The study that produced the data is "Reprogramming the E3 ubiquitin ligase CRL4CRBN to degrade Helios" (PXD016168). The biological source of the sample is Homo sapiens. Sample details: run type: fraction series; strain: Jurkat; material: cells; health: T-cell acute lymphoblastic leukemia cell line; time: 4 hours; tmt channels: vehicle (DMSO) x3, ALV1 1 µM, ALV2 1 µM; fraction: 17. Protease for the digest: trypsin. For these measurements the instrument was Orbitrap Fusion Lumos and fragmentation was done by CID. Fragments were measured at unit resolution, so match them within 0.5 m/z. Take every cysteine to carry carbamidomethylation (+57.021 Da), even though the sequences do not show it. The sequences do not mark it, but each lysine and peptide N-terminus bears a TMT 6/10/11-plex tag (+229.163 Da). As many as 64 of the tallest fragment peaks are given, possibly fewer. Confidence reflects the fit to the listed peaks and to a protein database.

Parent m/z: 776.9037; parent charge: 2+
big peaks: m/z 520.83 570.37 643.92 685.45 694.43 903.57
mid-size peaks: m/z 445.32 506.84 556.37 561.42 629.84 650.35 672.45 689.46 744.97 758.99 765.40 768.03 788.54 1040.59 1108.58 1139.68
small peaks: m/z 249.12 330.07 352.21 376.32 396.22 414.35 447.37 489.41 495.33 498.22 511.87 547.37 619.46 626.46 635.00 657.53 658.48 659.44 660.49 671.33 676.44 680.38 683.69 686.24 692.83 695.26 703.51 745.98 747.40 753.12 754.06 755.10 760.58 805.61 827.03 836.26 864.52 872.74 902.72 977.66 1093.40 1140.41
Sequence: SQPFVDHVFTF, very strong
Mods: only the fixed ones | Formula: C72[13C]4H106N15[15N]O19 | Error: +0.2 ppm | Share of listed intensity explained: 78% | Bonds covered: 8 of 10 | Termini: one end was not made by the enzyme
Peak annotations: b2+ (445.32), b7++ (520.83), b8++ (570.37), b9++ (643.92), y5+ (650.35), b4-H2O+ (671.33), b4-NH3+ (672.45), b10-H2O++ (685.45), b4+ (689.46), b10++ (694.43), a5+ (760.58), y6+ (765.40), precursor-H2O++ (768.03), b5+ (788.54), b6+ (903.57), b7+ (1040.59), y9+ (1108.58), b8+ (1139.68)